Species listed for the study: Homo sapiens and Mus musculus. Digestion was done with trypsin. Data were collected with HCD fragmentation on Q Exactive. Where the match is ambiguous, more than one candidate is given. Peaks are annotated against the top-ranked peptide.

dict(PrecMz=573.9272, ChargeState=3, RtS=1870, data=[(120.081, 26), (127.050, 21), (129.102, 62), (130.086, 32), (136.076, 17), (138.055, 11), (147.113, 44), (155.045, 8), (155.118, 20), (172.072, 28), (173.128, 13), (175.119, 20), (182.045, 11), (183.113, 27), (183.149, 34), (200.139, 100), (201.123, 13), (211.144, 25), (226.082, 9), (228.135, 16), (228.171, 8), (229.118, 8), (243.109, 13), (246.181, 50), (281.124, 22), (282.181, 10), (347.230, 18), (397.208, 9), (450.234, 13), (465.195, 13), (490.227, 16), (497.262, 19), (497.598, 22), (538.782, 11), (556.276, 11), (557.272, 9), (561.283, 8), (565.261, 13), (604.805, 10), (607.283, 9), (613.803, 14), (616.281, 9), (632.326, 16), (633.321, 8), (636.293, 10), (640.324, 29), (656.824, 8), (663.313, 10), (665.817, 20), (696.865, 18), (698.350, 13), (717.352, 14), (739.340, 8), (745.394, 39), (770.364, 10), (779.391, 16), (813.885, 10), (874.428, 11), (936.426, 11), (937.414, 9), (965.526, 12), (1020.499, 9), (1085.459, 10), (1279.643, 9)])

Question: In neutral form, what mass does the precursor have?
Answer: 1718.760 Da, obtained as 3 × (m/z − 1.00728).

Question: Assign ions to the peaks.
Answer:
  147.113 y1 +K
  246.181 y2 +V
  561.283 y5 +AED
  632.326 y6 +A
  779.391 y7 +F
  616.281 y11 2+
  665.817 y12 2+ +V
  739.340 y13 2+ +M[Oxidation]
  172.072 b2 +GN
  243.109 b3 +A
  129.102 y1-H2O
  130.086 y1-NH3
  228.171 y2-H2O
  607.283 y11-H2O 2+
  155.045 b2-NH3
  226.082 b3-NH3
  120.081 imm F

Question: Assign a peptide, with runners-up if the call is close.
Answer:
#1 GNAM[Oxidation]VEEGHFAAEDVK (prob. 0.99)